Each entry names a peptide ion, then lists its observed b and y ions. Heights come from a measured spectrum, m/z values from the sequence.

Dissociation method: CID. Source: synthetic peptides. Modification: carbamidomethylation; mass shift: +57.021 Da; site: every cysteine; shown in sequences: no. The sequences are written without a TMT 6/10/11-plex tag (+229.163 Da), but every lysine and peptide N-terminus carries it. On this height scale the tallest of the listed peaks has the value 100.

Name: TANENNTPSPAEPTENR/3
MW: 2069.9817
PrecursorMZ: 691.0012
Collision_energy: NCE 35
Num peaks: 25
289.162 5 y2
308.656 7 y5^2
402.255 4 b2
418.204 4 y3
457.222 55 y8^2
516.298 7 b3
519.252 7 y4
549.265 100 y10^2
599.789 20 y11^2
616.305 95 y5
645.341 16 b4
656.810 11 y12^2
745.348 16 y6
759.383 14 b5
778.353 4 y14^2
816.385 5 y7
870.893 5 y16^2
873.426 18 b6
913.437 32 y8
974.474 95 b7
1000.469 9 y9
1097.522 71 y10
1158.559 16 b9
1326.649 2 b11
1455.691 4 b12

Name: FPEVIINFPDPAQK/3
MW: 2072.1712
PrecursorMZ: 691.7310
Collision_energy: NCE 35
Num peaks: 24
336.716 26 y4^2
376.276 36 y1
377.239 7 b1
442.756 72 y6^2
474.291 3 b2
504.334 18 y2
516.290 26 y7^2
573.311 20 y8^2
575.371 8 y3
603.334 4 b3
629.853 13 y9^2
672.424 20 y4
702.402 12 b4
735.930 4 y11^2
787.451 11 y5
815.486 38 b5
848.977 4 y13^2
884.504 100 y6
928.570 16 b6
1031.572 5 y7
1042.613 16 b7
1145.615 3 y8
1189.682 21 b8
1401.762 3 b10

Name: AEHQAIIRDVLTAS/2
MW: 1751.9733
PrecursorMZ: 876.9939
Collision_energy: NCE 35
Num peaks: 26
301.207 8 b1
430.250 22 b2
490.287 1 y5
496.790 3 b7^2
529.814 4 y10^2
567.309 13 b3
574.841 6 b8^2
593.843 3 y11^2
632.354 90 b9^2
681.888 38 b10^2
695.367 15 b4
738.430 49 b11^2
761.415 13 y7
766.405 35 b5
788.954 73 b12^2
824.473 100 b13^2
879.489 5 b6
987.583 8 y9
992.573 10 b7
1058.620 15 y10
1148.674 1 b8
1186.679 8 y11
1263.701 4 b9
1323.738 24 y12
1452.781 5 y13
1475.853 4 b11

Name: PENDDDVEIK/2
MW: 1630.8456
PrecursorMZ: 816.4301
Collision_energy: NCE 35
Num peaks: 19
376.276 47 y1
456.266 26 b2
474.266 2 y6^2
489.360 52 y2
570.308 9 b3
588.801 5 y8^2
618.402 20 y3
685.335 64 b4
717.471 100 y4
800.362 64 b5
832.498 46 y5
915.389 94 b6
947.525 46 y6
1014.458 15 b7
1062.552 9 y7
1143.500 45 b8
1176.595 20 y8
1256.584 27 b9
1305.637 3 y9

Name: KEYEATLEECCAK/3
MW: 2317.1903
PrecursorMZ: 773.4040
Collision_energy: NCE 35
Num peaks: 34
304.175 1 y3^2
358.739 9 b2^2
376.276 22 y1
384.191 3 y4^2
440.271 4 b3^2
447.313 23 y2
448.712 5 y5^2
504.792 23 b4^2
540.310 25 b5^2
569.775 3 y7^2
587.428 2 b1
590.834 68 b6^2
607.344 33 y3
647.376 35 b7^2
711.898 100 b8^2
716.471 3 b2
767.374 8 y4
776.419 4 b9^2
856.434 24 b10^2
879.534 5 b3
896.417 39 y5
936.450 14 b11^2
971.968 15 b12^2
1008.577 9 b4
1025.459 35 y6
1079.614 8 b5
1138.543 11 y7
1180.661 6 b6
1239.591 5 y8
1293.745 5 b7
1310.628 5 y9
1422.788 4 b8
1551.831 3 b9
1602.734 1 y11

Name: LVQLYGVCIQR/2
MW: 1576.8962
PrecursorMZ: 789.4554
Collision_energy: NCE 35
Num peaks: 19
303.178 3 y2
343.254 64 b1
416.262 4 y3
442.323 56 b2
570.381 89 b3
576.292 19 y4
675.361 9 y5
683.465 66 b4
732.382 63 y6
846.529 49 b5
895.445 90 y7
903.550 47 b6
1002.619 46 b7
1008.530 67 y8
1136.588 96 y9
1162.649 22 b8
1235.656 100 y10
1275.733 13 b9
1403.792 17 b10

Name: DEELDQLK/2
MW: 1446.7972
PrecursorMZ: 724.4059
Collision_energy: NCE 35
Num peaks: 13
345.197 12 b1
376.276 18 y1
474.240 13 b2
489.360 11 y2
603.282 22 b3
617.418 67 y3
732.445 7 y4
831.393 100 b5
845.529 18 y5
959.452 15 b6
974.572 13 y6
1072.536 14 b7
1103.615 12 y7

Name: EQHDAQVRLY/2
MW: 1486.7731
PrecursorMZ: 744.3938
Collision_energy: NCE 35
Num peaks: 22
359.213 26 b1
405.701 14 b5^2
432.732 2 y7^2
451.266 8 y3
469.730 27 b6^2
487.271 29 b2
501.262 3 y8^2
519.264 13 b7^2
550.335 8 y4
565.291 6 y9^2
597.315 88 b8^2
624.330 28 b3
653.857 63 b9^2
678.393 8 y5
739.357 43 b4
749.430 100 y6
810.394 10 b5
864.457 20 y7
938.453 16 b6
1001.516 21 y8
1037.521 11 b7
1129.575 19 y9

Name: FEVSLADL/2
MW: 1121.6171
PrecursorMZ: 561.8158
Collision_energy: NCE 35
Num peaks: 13
247.129 46 y2
318.166 18 y3
377.239 6 b1
431.250 31 y4
506.281 11 b2
518.282 51 y5
605.350 33 b3
617.350 5 y6
692.382 29 b4
746.393 1 y7
805.466 42 b5
876.503 100 b6
991.530 61 b7

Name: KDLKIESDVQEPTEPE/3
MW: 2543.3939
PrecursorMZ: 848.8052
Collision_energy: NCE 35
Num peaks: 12
245.113 36 y2
351.731 18 b2^2
572.256 64 y5
702.455 18 b2
707.965 27 b6^2
751.482 9 b7^2
808.995 100 b8^2
829.357 9 y7
858.529 27 b9^2
922.558 100 b10^2
979.494 9 y15^2
1086.130 36 b13^2

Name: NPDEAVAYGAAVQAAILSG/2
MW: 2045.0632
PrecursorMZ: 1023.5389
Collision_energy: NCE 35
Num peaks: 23
344.213 1 b1
556.293 1 b3
659.372 11 y7
685.335 4 b4
756.373 5 b5
758.441 10 y8
829.478 100 y9
855.441 21 b6
900.515 7 y10
926.478 21 b7
957.536 26 y11
1089.541 40 b8
1120.600 15 y12
1146.563 5 b9
1191.637 12 y13
1217.600 62 b10
1288.637 15 b11
1290.705 3 y14
1361.742 1 y15
1387.706 19 b12
1515.764 1 b13
1657.838 3 b15
1702.865 3 y18

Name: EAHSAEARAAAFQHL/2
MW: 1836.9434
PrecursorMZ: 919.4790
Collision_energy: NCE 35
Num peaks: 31
269.161 2 y2
359.213 9 b1
379.203 1 y7^2
430.250 6 b2
541.283 1 b8^2
544.288 2 y4
557.294 2 y10^2
567.309 8 b3
612.320 2 b10^2
615.325 4 y5
636.328 3 y12^2
647.839 2 b11^2
654.341 3 b4
686.362 2 y6
721.373 9 b12^2
725.378 11 b5
740.376 2 y14^2
757.399 7 y7
785.402 39 b13^2
854.421 100 b6
984.537 18 y9
1081.559 3 b8
1113.580 3 y10
1184.617 8 y11
1223.633 5 b10
1271.649 14 y12
1294.670 7 b11
1408.708 9 y13
1441.739 5 b12
1479.745 7 y14
1569.797 8 b13

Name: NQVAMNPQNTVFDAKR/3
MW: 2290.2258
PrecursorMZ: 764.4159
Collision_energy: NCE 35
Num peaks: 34
302.211 74 y3^2
344.213 32 b1
359.724 18 y4^2
433.258 18 y5^2
472.272 47 b2
482.793 9 y6^2
532.377 15 y2
533.316 9 y7^2
571.340 41 b3
590.338 29 y8^2
603.414 44 y3
642.377 88 b4
654.367 18 y9^2
702.893 82 y10^2
718.441 29 y4
773.418 41 b5
825.435 21 y12^2
860.954 74 y13^2
865.509 35 y5
887.461 100 b6
910.488 38 y14^2
964.578 35 y6
974.517 50 y15^2
984.513 47 b7
1059.064 91 b15^2
1065.625 21 y7
1112.572 26 b8
1179.668 21 y8
1226.615 9 b9
1307.727 3 y9
1327.663 3 b10
1404.780 12 y10
1518.823 3 y11
1688.826 24 b13